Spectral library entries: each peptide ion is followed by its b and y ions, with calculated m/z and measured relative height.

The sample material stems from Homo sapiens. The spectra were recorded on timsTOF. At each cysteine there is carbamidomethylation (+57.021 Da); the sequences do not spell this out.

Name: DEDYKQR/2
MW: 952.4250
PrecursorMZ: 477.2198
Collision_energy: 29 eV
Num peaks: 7
303.1775 100 y2
360.1038 42 b3
431.2725 81 y3
523.1671 100 b4
594.3358 23 y4
709.3628 17 y5
838.4053 49 y6

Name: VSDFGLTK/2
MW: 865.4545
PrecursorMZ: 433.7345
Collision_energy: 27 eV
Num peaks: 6
248.1605 27 y2
361.2445 49 y3
418.2660 36 y4
565.3344 34 y5
680.3614 19 y6
767.3934 100 y7

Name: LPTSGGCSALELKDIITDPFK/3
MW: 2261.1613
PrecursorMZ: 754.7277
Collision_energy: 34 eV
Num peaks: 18
391.2340 45 y3
399.2238 66 b4
456.2453 47 b5
506.2609 45 y4
607.3086 100 y5
715.3532 64 b14^2
720.3926 28 y6
771.8953 55 b15^2
833.4767 18 y7
903.9689 52 y16^2
932.4797 81 y17^2
936.4746 30 b18^2
975.9957 15 y18^2
1026.5195 75 y19^2
1073.4932 14 b11
1075.0459 38 y20^2
1186.5773 5 b12
1318.7253 28 y11

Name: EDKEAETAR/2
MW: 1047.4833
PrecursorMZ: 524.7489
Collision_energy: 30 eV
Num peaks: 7
347.2037 39 y3
476.2463 62 y4
547.2834 100 y5
573.2515 62 b5
676.3260 66 y6
804.4210 36 y7
919.4479 77 y8

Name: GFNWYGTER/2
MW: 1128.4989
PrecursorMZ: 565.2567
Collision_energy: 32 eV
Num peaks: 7
319.1401 39 b3
405.2092 8 y3
462.2307 100 y4
505.2194 9 b4
625.2940 39 y5
811.3734 43 y6
925.4163 11 y7

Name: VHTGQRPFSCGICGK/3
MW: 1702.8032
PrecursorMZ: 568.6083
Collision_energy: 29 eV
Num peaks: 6
364.1649 100 y3
679.3635 77 b6
683.8214 28 y12^2
734.3452 65 y13^2
781.3331 60 y7
802.8746 86 y14^2

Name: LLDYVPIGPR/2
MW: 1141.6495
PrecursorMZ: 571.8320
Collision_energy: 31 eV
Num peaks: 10
329.1932 9 y3
342.2024 40 b3
442.2773 5 y4
505.2657 11 b4
539.3300 100 y5
604.3341 2 b5
638.3984 22 y6
801.4617 23 y7
916.4887 59 y8
1029.5728 9 y9

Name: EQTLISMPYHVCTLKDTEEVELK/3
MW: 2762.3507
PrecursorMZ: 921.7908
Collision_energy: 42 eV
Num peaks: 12
260.1969 35 y2
472.2402 21 b4
585.3243 57 b5
650.3237 50 b11^2
672.3563 33 b6
803.3968 34 b7
980.9879 37 y16^2
1046.5081 31 y17^2
1090.0242 87 y18^2
1090.5626 80 y9
1146.5662 34 y19^2
1203.1082 100 y20^2

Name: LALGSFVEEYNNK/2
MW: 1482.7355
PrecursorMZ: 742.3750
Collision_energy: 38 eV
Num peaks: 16
261.1557 52 y2
298.2125 76 b3
355.2340 67 b4
375.1987 43 y3
442.2660 25 b5
538.2620 63 y4
589.3344 23 b6
667.3046 28 y5
688.4028 59 b7
796.3472 86 y6
895.4156 100 y7
1042.4840 60 y8
1129.5160 74 y9
1186.5375 58 y10
1299.6216 52 y11
1370.6587 15 y12

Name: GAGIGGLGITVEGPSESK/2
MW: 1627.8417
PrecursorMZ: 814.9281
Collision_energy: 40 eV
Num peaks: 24
234.1448 25 y2
299.1714 31 b4
356.1928 26 b5
363.1874 32 y3
413.2143 53 b6
450.2195 7 y4
526.2984 37 b7
547.2722 58 y5
583.3198 18 b8
604.2937 72 y6
696.4039 67 b9
733.3363 55 y7
797.4516 26 b10
832.4047 100 y8
896.5200 18 b11
933.4524 65 y9
1025.5626 11 b12
1046.5364 31 y10
1082.5841 10 b13
1103.5579 70 y11
1216.6420 17 y12
1273.6635 29 y13
1330.6849 16 y14
1395.7114 15 b16